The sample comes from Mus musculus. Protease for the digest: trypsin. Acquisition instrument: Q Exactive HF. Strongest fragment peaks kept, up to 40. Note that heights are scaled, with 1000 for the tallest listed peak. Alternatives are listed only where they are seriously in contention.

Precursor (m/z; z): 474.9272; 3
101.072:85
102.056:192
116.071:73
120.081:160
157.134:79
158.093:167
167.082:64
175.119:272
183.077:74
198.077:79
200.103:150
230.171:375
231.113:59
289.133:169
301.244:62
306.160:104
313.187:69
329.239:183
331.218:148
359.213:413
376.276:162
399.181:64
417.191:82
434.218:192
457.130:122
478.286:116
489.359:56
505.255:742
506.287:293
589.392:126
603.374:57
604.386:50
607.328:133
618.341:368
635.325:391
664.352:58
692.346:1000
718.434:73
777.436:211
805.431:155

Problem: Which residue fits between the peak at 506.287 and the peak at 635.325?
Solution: Gap of 129.038 observed, consistent with residue mass 129.043 for glutamate (E).

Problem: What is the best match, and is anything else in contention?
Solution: (tmt)-EFEGLLAQMR
Probability: 99%

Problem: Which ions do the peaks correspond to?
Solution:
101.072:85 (imm(Q))
102.056:192 (imm(E))
116.071:73 (?)
120.081:160 (imm(F))
157.134:79 (?)
158.093:167 (y1-NH3)
167.082:64 (?)
175.119:272 (y1)
183.077:74 (?)
198.077:79 (?)
200.103:150 (internal AQ)
230.171:375 (whole tag)
231.113:59 (?)
289.133:169 (y2-NH3)
301.244:62 (?)
306.160:104 (y2)
313.187:69 (internal LAQ)
329.239:183 (?)
331.218:148 (a1)
359.213:413 (b1)
376.276:162 (?)
399.181:64 (?)
417.191:82 (y3-NH3)
434.218:192 (y3)
457.130:122 (?)
478.286:116 (a2)
489.359:56 (?)
505.255:742 (y4)
506.287:293 (b2)
589.392:126 (?)
603.374:57 (?)
604.386:50 (?)
607.328:133 (a3)
618.341:368 (y5)
635.325:391 (b3)
664.352:58 (a4)
692.346:1000 (b4)
718.434:73 (?)
777.436:211 (a5)
805.431:155 (b5)